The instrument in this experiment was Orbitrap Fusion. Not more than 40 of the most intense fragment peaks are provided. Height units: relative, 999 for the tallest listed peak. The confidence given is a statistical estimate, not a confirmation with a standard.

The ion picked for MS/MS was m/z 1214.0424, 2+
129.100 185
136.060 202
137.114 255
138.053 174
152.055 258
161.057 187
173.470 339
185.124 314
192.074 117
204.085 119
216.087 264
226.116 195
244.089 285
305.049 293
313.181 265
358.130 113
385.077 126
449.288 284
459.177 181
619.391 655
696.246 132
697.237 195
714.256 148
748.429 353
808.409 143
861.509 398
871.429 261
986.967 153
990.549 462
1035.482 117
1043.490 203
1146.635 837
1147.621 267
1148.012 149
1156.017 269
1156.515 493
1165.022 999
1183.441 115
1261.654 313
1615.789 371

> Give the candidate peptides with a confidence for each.
NENTEGS[Phospho]PQEDGVELEGLK[Label:13C(6)15N(2)]QR[Label:13C(6)15N(4)]
How sure: 0.99

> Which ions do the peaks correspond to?
1165.022 precursor-H3PO4²⁺ | 1146.635 y10 | 619.391 y5 | 990.549 y8 | 861.509 y7 | 748.429 y6 | 185.124 y1 | 1261.654 y11 | 244.089 b2 | 449.288 y3 | 1147.621 y10 13C | 313.181 y2 | 871.429 y16-H3PO4²⁺ | 1043.490 y19-H3PO4²⁺ | 226.116 int(PQ) | 459.177 b4 | 1148.012 y20-H2O²⁺ | 714.256 b7-H3PO4 | 808.409 y14²⁺ | 1183.441 b11-H3PO4 | 358.130 b3

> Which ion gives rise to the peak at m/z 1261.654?
The ion at m/z 1261.654 is y11, corresponding to the last 11 residues (DGVELEGLKQR), charge 1+.

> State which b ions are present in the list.
b2, b3 and b4.

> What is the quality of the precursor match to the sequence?
Theory gives m/z 1214.0432; the error is then -0.6 ppm.